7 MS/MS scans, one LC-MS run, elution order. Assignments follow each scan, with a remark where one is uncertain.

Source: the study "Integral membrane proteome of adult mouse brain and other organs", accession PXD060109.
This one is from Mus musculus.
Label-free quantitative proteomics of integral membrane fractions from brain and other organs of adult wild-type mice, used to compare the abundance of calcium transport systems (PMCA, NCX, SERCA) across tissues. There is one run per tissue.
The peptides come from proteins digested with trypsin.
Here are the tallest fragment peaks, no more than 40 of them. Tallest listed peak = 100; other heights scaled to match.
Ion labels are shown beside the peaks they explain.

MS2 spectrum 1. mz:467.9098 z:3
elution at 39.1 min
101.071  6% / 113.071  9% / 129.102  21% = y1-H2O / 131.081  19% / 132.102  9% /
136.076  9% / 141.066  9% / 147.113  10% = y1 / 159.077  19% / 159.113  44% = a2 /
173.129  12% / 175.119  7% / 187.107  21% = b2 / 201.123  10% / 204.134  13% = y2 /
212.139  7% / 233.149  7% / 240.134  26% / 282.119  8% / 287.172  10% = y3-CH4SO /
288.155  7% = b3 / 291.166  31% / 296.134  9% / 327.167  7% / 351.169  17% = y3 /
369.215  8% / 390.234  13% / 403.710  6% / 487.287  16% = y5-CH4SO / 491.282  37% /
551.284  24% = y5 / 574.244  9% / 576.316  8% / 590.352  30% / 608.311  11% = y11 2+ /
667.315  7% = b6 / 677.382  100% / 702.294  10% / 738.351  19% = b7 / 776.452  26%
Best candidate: SVTH[+57.0215]ANALTVM[+15.9949]GK
Probability: 70%
Other candidates: another sequence or form (30%)

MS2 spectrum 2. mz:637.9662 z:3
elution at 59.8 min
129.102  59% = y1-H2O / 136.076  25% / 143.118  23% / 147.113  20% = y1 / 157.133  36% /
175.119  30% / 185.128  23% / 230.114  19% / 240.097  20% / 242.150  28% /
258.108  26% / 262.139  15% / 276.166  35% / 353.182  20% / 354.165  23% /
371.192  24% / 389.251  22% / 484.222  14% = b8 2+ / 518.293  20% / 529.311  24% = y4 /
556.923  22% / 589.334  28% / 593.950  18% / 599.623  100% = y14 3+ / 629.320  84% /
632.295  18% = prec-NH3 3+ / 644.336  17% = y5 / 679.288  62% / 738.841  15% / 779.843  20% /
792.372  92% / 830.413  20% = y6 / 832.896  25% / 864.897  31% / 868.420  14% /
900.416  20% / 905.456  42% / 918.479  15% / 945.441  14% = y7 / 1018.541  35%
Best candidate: DPEDRKPEDWDERPK
Probability: 90%

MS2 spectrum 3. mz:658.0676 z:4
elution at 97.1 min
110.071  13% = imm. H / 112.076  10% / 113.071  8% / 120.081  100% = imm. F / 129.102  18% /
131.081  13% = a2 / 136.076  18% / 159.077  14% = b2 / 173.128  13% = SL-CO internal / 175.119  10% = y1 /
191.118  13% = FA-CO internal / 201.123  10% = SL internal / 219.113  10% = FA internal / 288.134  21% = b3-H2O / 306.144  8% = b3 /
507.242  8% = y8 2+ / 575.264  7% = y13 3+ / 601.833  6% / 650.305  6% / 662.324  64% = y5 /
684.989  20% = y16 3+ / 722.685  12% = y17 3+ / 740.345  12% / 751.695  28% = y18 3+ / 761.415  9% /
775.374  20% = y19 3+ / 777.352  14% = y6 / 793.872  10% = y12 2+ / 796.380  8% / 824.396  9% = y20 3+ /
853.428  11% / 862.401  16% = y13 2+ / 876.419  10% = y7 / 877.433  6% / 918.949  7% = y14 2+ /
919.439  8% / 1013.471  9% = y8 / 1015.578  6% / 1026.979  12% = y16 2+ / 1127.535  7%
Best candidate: GTFASLSELHC[+57.0215]DK[+57.0215]LHVDPENFR
Probability: 50%
Other candidates: GTFASLSELHC[+57.0215]D[+57.0215]KLHVDPENFR (15%); another sequence or form (35%)

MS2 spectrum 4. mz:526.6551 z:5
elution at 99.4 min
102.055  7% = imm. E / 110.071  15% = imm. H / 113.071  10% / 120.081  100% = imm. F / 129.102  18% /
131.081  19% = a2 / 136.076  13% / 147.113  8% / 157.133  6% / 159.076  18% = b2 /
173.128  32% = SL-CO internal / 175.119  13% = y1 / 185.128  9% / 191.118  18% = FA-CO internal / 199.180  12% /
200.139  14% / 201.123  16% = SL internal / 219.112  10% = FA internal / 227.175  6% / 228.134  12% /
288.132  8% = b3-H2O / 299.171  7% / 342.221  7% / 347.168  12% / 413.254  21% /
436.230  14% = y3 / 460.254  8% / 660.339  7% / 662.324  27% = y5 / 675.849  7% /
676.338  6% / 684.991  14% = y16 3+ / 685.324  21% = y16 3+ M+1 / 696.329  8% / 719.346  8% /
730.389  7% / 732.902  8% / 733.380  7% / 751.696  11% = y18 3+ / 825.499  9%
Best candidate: GTFASLSELHC[+57.0215]DKLH[+57.0215]VDPENFR
Probability: 10%
Other candidates: GTFASLSELH[+57.0215]C[+57.0215]DKLHVDPENFR (10%); GTFASLSELHC[+57.0215]DK[+57.0215]LHVDPENFR (5%); another sequence or form (75%)

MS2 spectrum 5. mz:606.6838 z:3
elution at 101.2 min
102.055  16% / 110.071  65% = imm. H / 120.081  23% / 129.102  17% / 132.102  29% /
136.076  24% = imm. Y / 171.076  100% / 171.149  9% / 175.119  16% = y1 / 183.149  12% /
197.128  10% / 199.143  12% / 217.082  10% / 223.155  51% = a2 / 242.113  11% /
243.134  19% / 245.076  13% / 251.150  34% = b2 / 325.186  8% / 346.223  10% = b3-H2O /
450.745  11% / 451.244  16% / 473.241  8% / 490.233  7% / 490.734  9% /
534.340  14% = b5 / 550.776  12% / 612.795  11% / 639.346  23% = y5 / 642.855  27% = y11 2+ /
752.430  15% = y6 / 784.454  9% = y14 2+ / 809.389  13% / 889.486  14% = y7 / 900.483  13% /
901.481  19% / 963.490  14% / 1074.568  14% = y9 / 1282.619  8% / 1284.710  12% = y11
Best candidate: HILGLPIGQHIYLSTR
Probability: 90%

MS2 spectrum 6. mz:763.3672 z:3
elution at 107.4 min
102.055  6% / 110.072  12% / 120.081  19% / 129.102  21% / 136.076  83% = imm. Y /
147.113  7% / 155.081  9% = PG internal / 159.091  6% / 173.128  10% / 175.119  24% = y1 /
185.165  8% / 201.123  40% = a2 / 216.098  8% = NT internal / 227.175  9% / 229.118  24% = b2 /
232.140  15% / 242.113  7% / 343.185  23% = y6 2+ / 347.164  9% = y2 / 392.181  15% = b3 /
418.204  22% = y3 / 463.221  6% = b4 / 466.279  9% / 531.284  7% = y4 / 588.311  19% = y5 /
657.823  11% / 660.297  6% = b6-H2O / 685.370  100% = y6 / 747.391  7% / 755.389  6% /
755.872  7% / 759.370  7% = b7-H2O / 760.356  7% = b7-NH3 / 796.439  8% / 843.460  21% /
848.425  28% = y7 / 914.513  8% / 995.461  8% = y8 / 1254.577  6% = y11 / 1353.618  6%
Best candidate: DLYANTVLSGGTTM[+15.9949]YPGIAD[+57.0215]R
Probability: 35%
Other candidates: DLYANTVLSGGTTM[+15.9949]YPGLAD[+57.0215]R (35%); another sequence or form (30%)

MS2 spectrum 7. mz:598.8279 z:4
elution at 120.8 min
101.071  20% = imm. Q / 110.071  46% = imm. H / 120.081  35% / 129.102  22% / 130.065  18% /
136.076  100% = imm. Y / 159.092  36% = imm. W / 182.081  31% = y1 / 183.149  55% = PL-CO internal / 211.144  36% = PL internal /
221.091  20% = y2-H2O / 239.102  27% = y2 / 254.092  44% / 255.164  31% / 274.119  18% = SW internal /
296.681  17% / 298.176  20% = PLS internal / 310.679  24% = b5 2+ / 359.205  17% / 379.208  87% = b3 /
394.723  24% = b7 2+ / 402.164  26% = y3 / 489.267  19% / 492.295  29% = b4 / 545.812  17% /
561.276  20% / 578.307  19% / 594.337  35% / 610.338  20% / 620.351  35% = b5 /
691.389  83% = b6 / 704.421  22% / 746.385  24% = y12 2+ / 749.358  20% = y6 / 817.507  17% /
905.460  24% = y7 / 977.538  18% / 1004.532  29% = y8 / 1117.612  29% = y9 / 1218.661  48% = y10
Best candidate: LQHIQAPLSWTLVRPHIYGY
Probability: 99%